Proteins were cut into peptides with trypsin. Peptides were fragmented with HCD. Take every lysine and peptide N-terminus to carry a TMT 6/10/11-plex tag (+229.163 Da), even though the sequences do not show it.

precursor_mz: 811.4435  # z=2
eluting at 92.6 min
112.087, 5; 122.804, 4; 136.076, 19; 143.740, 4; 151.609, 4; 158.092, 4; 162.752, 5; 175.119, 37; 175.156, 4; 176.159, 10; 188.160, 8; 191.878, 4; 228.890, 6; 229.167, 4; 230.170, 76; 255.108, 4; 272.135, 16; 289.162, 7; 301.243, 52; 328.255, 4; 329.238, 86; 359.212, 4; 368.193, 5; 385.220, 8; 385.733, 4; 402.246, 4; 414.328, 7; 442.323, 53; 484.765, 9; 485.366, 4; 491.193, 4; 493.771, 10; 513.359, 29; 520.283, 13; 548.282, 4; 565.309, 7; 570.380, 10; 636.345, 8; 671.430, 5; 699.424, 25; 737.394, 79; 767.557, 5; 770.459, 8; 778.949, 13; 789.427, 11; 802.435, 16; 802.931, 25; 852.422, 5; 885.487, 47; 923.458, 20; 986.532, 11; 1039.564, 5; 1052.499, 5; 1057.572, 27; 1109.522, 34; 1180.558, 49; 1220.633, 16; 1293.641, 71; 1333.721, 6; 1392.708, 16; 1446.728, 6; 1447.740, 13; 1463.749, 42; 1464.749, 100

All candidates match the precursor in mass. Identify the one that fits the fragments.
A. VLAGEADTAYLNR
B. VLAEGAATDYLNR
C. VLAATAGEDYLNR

(A)
Matched b and y ions by option: 23 for A, 18 for B and 14 for C.

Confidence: very high, 99%
Fragment ions: 329.238 b1 | 737.394 y6 | 230.170 cleaved tag | 1293.641 y12 | 442.323 b2 | 301.243 a1 | 1180.558 y11 | 885.487 b7 | 175.119 y1 | 1109.522 y10 | 513.359 b3 | 1057.572 b9 | 699.424 b5 | 802.931 p-NH3(2+) | 923.458 y8 | 136.076 imm. Y | 802.435 p-H2O(2+) | 1220.633 b10 | 272.135 y2-NH3 | 986.532 b8 | 570.380 b4 | 770.459 b6 | 385.220 y3-NH3 | 636.345 y5 | 565.309 y4 | 414.328 a2 | 289.162 y2 | 1333.721 b11 | 1052.499 y9 | 671.430 a5 | 852.422 y7 | 1039.564 b9-H2O | 112.087 imm. R-NH3 | 548.282 y4-NH3 | 402.246 y3 | 158.092 y1-NH3 | 485.366 a3